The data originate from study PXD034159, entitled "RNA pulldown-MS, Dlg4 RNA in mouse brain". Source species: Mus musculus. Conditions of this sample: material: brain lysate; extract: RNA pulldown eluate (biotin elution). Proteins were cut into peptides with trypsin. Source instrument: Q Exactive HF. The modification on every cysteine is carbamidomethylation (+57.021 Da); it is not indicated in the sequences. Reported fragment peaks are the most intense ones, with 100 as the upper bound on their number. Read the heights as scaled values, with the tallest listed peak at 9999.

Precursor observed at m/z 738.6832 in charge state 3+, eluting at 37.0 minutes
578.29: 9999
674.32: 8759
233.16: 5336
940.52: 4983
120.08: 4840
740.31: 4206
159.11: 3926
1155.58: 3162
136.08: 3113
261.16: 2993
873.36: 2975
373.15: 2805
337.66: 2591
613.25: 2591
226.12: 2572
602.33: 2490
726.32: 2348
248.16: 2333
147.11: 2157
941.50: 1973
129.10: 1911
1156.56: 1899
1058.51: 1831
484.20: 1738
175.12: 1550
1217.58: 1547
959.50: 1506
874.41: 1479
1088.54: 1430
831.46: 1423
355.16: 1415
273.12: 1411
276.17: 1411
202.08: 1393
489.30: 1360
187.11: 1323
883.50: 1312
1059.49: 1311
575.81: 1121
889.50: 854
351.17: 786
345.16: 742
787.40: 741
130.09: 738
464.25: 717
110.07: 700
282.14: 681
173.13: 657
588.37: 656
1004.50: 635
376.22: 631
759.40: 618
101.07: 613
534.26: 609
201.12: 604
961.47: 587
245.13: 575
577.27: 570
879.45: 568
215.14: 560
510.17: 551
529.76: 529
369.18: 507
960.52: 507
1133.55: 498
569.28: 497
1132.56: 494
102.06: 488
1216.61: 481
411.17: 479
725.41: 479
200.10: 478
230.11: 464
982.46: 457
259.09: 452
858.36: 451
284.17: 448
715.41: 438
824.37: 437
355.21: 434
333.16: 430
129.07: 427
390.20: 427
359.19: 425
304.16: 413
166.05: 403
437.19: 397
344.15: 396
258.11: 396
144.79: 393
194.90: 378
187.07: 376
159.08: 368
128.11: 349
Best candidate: SVPQEEEIM[+15.9949]PPSSLPSNNSR
Estimated probability: 90%
Not ruled out: none
Modifications: oxidation on M9
Elemental formula: C91H148N26O36S
Mass error: +0.3 ppm
Explained intensity: 34%
Bond coverage: 8 of 19
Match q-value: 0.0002
Protein match: Fragile X messenger ribonucleoprotein 1 (Fmr1, P35922)
Position in protein: 325-344
Organism: Mus musculus
Stretches of unproven order: S1-V2, P3-M9, S16-S19
Peak labels:
101.07	immonium Q
102.06	immonium E
159.11	a2+
175.12	y1+
187.11	b2+
245.13	y2-NH3+
282.14	int. PPS
337.66	y6++
355.16	int. PQE
369.18	int. PPSS
484.20	int. PQEE
529.76	y10++
569.28	y11-H2O++
577.27	y5+
578.29	y11++
613.25	int. PQEEE
674.32	y6+
787.40	y7+
961.47	y9+
1058.51	y10+
1059.49	b9+
1155.58	y11+